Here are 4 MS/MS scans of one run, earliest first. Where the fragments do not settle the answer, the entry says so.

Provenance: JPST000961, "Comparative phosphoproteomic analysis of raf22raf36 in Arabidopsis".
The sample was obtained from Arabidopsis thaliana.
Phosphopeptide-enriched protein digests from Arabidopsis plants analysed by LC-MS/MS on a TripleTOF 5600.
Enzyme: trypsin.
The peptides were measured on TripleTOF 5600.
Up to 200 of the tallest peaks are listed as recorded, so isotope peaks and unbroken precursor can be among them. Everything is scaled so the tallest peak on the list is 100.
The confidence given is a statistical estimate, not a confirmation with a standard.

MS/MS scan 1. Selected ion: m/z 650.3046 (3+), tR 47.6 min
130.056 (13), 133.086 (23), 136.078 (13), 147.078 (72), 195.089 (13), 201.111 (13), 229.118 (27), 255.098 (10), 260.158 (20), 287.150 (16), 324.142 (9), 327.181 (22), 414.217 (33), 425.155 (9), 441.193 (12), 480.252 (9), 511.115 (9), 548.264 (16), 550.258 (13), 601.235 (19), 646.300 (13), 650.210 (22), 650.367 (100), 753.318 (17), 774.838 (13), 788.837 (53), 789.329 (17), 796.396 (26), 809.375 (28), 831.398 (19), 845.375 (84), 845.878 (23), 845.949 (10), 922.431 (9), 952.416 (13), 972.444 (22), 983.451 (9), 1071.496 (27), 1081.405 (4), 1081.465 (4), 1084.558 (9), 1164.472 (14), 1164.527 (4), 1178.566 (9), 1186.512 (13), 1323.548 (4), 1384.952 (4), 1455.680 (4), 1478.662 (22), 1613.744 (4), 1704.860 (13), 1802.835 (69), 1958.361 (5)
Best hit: TRS[Phospho]SPELTETHGEALLQ
Reliability: 0.50
Lower-ranked matches: T[Phospho]RSSPELTETHGEALLQ [0.35]; TRSS[Phospho]PELTETHGEALLQ [0.15]
Labelled peaks under the best match: 147.08 y1; 260.16 y2; 425.16 b3; 952.42 b8; 1081.47 b9; 753.32 b13 2+; 788.84 b14 2+; 845.38 b15 2+; 1802.84 b16; 327.18 b3-H3PO4; 796.40 b15-H3PO4 2+; 1704.86 b16-H3PO4; 195.09 internal HG; 845.88 b15 2+ isotope

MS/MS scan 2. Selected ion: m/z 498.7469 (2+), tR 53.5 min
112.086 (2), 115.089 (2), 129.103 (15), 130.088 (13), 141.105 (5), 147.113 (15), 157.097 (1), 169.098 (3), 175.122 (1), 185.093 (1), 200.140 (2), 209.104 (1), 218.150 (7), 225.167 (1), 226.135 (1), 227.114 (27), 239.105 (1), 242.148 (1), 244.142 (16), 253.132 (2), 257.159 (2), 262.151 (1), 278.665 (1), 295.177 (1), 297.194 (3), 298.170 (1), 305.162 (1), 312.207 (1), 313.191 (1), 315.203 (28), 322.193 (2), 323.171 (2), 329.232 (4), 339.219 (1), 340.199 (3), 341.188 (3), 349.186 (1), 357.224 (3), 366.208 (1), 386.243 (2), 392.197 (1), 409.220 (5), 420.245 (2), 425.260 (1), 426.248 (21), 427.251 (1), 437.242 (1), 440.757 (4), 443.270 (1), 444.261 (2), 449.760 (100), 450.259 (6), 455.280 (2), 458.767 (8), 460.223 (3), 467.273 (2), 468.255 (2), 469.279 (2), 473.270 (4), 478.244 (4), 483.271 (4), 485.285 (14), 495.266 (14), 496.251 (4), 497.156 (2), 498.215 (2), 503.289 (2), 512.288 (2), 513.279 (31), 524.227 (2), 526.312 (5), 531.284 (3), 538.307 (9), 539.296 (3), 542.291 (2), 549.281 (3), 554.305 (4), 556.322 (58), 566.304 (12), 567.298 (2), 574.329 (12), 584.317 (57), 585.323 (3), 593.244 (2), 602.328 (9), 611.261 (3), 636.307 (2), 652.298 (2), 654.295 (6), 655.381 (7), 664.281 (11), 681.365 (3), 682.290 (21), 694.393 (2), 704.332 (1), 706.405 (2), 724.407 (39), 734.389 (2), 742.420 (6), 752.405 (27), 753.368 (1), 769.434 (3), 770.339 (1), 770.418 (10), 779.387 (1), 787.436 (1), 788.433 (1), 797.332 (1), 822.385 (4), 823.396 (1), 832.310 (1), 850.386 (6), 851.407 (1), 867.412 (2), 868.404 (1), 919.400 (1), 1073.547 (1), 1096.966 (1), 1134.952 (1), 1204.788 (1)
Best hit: SRLS[Phospho]SAPAK
Reliability: 0.98
Labelled peaks: 147.11 y1; 218.15 y2; 315.20 y3; 386.24 y4; 473.27 y5; 753.37 y7; 244.14 b2; 357.22 b3; 524.23 b4; 611.26 b5; 682.29 b6; 850.39 b8; 129.10 y1-H2O; 130.09 y1-NH3; 200.14 y2-H2O; 297.19 y3-H2O; 298.17 y3-NH3; 542.29 y6-H3PO4; 655.38 y7-H3PO4; 226.14 b2-H2O; 227.11 b2-NH3; 339.22 b3-H2O; 340.20 b3-NH3; 426.25 b4-H3PO4; 513.28 b5-H3PO4; 593.24 b5-H2O; 584.32 b6-H3PO4; 664.28 b6-H2O; 681.37 b7-H3PO4; 341.19 b7-H3PO4 2+; 752.41 b8-H3PO4; 329.23 a3; 654.30 a6; 822.39 a8; 449.76 precursor-H3PO4 2+; 141.11 internal AP-CO; 169.10 internal AP; 112.09 imm. R-NH3; 427.25 b4-H3PO4 isotope; 450.26 precursor-H3PO4 2+ isotope; 585.32 b6-H3PO4 isotope; 823.40 a8 isotope

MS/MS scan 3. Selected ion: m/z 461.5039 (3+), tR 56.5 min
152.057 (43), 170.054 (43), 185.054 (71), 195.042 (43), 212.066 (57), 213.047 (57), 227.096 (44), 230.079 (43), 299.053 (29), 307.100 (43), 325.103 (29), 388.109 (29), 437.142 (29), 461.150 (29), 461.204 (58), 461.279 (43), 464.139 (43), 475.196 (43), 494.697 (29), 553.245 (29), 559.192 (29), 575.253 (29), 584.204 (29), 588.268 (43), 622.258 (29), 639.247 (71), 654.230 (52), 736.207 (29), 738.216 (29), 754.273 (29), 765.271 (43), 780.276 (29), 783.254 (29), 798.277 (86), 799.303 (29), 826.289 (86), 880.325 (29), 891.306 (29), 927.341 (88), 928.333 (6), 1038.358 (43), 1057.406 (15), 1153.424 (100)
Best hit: none found

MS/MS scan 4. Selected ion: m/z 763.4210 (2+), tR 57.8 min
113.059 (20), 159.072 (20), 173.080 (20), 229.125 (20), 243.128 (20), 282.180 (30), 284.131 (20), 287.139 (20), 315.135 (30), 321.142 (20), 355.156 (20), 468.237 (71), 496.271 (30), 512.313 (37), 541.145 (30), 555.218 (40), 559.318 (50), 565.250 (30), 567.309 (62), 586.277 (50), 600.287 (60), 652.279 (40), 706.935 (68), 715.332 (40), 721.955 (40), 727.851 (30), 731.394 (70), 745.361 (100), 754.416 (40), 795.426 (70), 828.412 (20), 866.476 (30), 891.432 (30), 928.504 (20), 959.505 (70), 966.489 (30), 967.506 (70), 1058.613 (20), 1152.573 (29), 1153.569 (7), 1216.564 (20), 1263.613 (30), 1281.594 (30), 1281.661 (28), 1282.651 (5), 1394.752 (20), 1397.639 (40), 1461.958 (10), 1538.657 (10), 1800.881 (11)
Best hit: no peptide assigned